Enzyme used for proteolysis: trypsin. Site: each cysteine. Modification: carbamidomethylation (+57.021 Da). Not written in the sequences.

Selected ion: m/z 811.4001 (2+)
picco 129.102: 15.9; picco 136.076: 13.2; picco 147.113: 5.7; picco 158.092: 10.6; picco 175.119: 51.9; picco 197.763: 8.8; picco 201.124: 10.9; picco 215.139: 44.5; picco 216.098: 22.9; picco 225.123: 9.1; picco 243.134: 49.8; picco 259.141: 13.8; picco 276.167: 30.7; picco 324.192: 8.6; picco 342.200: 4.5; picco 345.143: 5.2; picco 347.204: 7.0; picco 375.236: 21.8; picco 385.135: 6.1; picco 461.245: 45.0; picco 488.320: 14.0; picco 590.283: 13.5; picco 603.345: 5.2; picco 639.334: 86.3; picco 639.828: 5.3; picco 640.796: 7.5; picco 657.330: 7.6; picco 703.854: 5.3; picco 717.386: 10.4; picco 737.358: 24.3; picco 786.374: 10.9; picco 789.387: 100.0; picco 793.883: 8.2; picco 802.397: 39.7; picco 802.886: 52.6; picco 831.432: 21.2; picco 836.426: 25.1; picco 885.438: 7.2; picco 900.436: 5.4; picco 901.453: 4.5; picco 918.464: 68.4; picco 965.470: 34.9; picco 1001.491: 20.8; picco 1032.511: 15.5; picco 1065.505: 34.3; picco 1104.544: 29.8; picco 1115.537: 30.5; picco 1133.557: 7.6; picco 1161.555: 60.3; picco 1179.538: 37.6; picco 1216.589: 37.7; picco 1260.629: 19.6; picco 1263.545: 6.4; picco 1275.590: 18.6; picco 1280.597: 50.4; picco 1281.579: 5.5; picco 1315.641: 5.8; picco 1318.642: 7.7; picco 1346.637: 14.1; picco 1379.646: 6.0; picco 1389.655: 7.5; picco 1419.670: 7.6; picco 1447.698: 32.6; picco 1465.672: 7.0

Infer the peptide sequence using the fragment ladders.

Neutral mass 1620.786 Da (precursor m/z 811.4001, 2+).

Take water plus a proton (19.018) as the start and read the y series from the C-terminus:
y1 175.119: +156.101 = R
y2 276.167: +101.048 = T
y3 347.204: +71.037 = A
y4 461.245: +114.041 = N
y5 590.283: +129.038 = E
y6 737.358: +147.075 = F
y7 836.426: +99.068 = V
y8 965.470: +129.044 = E
From the final y ion to the whole peptide (MH+): 656.32 = residues not identified by this step

b series read N-terminus first; origin at a proton (1.007):
b2 216.098: +215.091 = maybe N + T, or Q + S; order not shown
b3 345.143: +129.045 = E
b(n) 657.330: +312.187 = a mass that would fit R + R
b(n) 786.374: +129.044 = E
b(n) 885.438: +99.064 = V
b(n) 1032.511: +147.073 = F
b(n) 1161.555: +129.044 = E
b(n) 1275.590: +114.035 = N
b(n) 1346.637: +71.047 = A
Taking water and the last b ion from MH+ leaves 257.15 = maybe E + K, or R + T; order not shown

From these steps alone: [215.091 Da]E[312.187 Da]EVFENATR.

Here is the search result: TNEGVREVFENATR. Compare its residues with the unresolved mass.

TN accounts for the 215.091 gap (calc. 215.091).
GVR accounts for the 312.187 gap (calc. 312.191).
Peptide mass: 1620.786 Da (calculated).

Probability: 0.99
Assignments: 158.092 y1-17, 175.119 y1, 216.098 b2, 259.141 y2-17, 276.167 y2, 345.143 b3, 347.204 y3, 385.135 b4-17, 461.245 y4, 590.283 y5, 639.334 y11(2+), 657.330 b6, 703.854 y12(2+), 737.358 y6, 786.374 b7, 802.397 prec-18(2+), 802.886 prec-17(2+), 836.426 y7, 885.438 b8, 965.470 y8, 1032.511 b9, 1104.544 y9-17, 1133.557 a10, 1161.555 b10, 1260.629 y11-17, 1275.590 b11, 1318.642 a12, 1346.637 b12
Probable co-eluting peptide: EIVTNM[Oxidation]SNNDLVTR/2 at m/z 811.40, with 243.134 b2, 342.200 b3, 375.236 y3, 488.320 y4, 603.345 y5, 717.386 y6, 831.432 y7, 918.464 y8, 1065.505 y9, 1179.538 y10, 1280.597 y11